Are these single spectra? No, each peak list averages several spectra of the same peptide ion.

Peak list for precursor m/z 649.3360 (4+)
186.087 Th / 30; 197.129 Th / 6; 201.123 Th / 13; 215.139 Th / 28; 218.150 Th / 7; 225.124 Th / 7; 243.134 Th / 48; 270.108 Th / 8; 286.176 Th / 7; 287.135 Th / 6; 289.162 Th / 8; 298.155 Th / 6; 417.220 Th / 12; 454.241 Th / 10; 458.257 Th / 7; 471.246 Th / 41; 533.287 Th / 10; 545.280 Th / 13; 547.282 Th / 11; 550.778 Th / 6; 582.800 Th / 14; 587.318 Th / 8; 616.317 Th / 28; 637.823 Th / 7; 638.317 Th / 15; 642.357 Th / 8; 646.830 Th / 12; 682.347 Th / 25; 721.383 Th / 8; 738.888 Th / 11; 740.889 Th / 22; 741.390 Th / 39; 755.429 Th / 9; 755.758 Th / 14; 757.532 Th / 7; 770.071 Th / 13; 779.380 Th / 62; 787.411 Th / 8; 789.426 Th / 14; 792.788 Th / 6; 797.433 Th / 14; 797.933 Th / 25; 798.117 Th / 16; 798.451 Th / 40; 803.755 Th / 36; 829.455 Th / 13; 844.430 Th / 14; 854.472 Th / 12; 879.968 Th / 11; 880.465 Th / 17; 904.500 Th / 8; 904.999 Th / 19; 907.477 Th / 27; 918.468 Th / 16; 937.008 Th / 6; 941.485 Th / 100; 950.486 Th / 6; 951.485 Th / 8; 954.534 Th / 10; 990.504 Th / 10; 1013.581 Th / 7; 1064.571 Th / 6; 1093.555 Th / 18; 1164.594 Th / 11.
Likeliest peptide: GQTFIRSAEQLAQAWKYAQQGGR
Confidence: very strong
Not ruled out: -
Modified residues: none | Formula: C114H176N36O34 | Calculated mass: 2593.3150 Da | Matched intensity: 37% | Bonds covered: 14 of 22 | Organism: Escherichia coli
Peak labels:
* 186.087 = b2
* 270.108 = b3-NH3
* 287.135 = b3
* 289.162 = y3
* 417.220 = y4
* 454.241 = y8++
* 545.280 = y5
* 550.778 = b10-H2O++
* 582.800 = y10++
* 616.317 = y6
* 638.317 = y11-NH3++
* 646.830 = y11++
* 682.347 = y12++
* 738.888 = y13++
* 770.071 = y20+++
* 779.380 = y7
* 803.755 = y21+++
* 844.430 = b15++
* 907.477 = y8
* 990.504 = b9
* 1093.555 = y9
* 1164.594 = y10

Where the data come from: Sample organism: Escherichia coli. Fragmentation used: HCD.